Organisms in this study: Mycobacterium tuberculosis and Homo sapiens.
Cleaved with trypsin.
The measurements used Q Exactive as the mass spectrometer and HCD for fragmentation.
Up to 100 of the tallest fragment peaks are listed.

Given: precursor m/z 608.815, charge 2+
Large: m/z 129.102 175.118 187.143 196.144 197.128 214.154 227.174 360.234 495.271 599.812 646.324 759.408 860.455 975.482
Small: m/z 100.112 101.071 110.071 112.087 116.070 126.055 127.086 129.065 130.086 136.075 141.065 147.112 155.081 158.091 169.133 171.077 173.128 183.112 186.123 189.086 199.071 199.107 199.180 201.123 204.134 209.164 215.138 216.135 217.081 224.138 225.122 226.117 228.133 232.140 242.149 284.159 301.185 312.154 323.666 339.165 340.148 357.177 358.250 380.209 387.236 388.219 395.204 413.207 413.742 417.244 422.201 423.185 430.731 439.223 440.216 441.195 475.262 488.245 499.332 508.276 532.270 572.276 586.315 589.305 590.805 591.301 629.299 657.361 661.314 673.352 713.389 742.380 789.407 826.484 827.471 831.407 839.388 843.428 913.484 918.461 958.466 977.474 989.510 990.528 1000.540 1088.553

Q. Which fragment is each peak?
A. 646.32: y6; 360.23: y3; 975.48: y9; 197.13: internal TL-H2O; 214.15: a2; 175.12: y1; 187.14: internal TL-CO; 860.46: y8; 759.41: y7; 599.81: p-H2O^2; 217.08: internal DT; 225.12: b2-NH3; 441.20: b4-NH3; 189.09: internal DT-CO; 224.14: b2-H2O; 339.17: b3-H2O; 629.30: y6-NH3; 232.14: y2; 101.07: a1; 340.15: b3-NH3; 215.14: internal TL; 475.26: y4; 242.15: b2; 112.09: imm(R-NH3); 199.07: internal DT-H2O; 589.31: y5; 380.21: y7^2; 430.73: y8^2; 323.67: y6^2; 158.09: y1-NH3; 488.25: y9^2; 357.18: b3; 572.28: y5-NH3; 440.22: b4-H2O; 839.39: b8-H2O; 843.43: y8-NH3; 186.12: internal KG

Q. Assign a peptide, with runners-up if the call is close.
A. QLDTLGNDKGR
Confidence in the match: 0.99

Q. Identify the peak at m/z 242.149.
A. The peak at m/z 242.149 belongs to b2, i.e. the first 2 residues (QL), charge 1+.

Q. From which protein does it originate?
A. Keratin, type II cytoskeletal 4 (KRT4, P19013, Homo sapiens), residues 198 to 208.

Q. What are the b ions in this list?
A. b2 and b3.

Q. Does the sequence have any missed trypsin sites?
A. The chain stayed uncut after K9, which makes 1.